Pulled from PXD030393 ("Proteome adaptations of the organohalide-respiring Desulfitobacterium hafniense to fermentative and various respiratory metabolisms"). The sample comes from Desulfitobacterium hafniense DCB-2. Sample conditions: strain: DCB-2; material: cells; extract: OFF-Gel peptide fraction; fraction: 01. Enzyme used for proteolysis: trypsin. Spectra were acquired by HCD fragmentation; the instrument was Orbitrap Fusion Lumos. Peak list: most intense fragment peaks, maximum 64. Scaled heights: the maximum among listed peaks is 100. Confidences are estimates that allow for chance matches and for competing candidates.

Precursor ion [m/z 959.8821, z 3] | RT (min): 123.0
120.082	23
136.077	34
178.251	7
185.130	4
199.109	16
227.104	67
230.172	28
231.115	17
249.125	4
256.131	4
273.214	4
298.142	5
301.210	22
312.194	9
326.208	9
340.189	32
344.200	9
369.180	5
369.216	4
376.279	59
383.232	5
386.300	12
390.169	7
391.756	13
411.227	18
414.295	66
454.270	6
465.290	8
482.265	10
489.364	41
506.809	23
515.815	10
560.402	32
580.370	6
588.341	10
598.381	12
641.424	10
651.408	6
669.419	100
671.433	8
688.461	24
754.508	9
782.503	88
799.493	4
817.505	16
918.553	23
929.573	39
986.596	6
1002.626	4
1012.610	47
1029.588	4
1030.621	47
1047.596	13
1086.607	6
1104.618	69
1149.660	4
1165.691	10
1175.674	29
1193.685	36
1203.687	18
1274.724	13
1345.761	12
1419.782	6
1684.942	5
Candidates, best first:
1) (tmt)-AIPSAIFTYPEIAAVGETEQALK(tmt): 0.99
Mods: a TMT 6/10/11-plex tag on the N-terminus and a TMT 6/10/11-plex tag on K23
Chemical formula: C127[13C]8H215N27[15N]2O39
Precursor mass error: +10.5 ppm
Bonds covered: 20 of 22
Source protein: Dihydrolipoyl dehydrogenase (Dhaf_4074, B8FT67)
Species: Desulfitobacterium hafniense
Precursor neutral mass: 2876.624 Da
Order not fixed by the main ion series: P3-S4, P10-E11
Interpreted peaks:
120.082: Imm-F
136.077: Imm-Y
185.130: internal-AI
199.109: internal-PE-28
227.104: internal-PE
230.172: cleaved tag
231.115: internal-FT-18
249.125: internal-FT
256.131: internal-PSA
273.214: a1
301.210: b1
340.189: internal-PEI
369.216: internal-IPSA
376.279: y1
386.300: a2
390.169: internal-YPE
411.227: internal-PEIA
414.295: b2
482.265: internal-PEIAA
489.364: y2
560.402: y3
580.370: b4-18
598.381: b4
641.424: a5
651.408: b5-18
669.419: b5
671.433: y4-17
688.461: y4
754.508: a6
782.503: b6
799.493: y5-18
817.505: y5
918.553: y6
929.573: b7
1002.626: a8
1012.610: b8-18
1029.588: y7-18
1030.621: b8
1047.596: y7
1086.607: y8-18
1104.618: y8
1165.691: a9
1175.674: b9-18
1193.685: b9
1203.687: y9
1274.724: y10
1345.761: y11
1419.782: b11
1684.942: y14